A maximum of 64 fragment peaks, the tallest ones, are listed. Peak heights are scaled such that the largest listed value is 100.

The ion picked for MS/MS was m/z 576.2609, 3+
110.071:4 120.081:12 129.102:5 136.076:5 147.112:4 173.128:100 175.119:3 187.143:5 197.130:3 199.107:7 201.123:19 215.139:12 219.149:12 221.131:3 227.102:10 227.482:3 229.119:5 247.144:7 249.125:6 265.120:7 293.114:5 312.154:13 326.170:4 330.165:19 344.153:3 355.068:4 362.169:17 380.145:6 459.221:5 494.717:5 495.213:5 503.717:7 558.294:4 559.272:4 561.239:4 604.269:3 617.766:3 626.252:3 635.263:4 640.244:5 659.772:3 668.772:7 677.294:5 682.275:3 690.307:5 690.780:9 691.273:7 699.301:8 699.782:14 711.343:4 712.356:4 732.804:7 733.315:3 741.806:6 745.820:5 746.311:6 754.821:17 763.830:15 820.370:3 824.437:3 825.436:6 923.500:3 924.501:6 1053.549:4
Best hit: SLEYLDLSFNQMTK + a calcium ion in place of two protons (+37.947 Da) (site open)
Posterior probability: 0.40
Not ruled out: other (0.60)
Observed mass: 1725.761 Da
Peaks accounted for: imm F at 120.08; y1-H2O+ at 129.10; imm Y at 136.08; y1+ at 147.11; a2+ at 173.13; b2+ at 201.12; internal EY-CO at 265.12; internal EY at 293.11; b3-H2O+ at 312.15; b3+ at 330.17; y3-NH3+ at 362.17; y9++ at 561.24; y5-NH3+ at 604.27; y10++ at 617.77; y11-H2O++ at 690.31; y11++ at 699.30; y12-H2O++ at 754.82; y12++ at 763.83; y13++ at 820.37

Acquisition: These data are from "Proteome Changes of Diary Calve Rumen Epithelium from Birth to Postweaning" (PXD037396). The analysed material came from Bos taurus. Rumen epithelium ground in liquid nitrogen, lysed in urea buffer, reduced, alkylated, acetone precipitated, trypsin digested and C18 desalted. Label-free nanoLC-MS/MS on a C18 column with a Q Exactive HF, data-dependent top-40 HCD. The sample: strain: Holstein; material: rumen epithelium. Cleavage enzyme: trypsin. Which instrument and fragmentation? Q Exactive HF and HCD.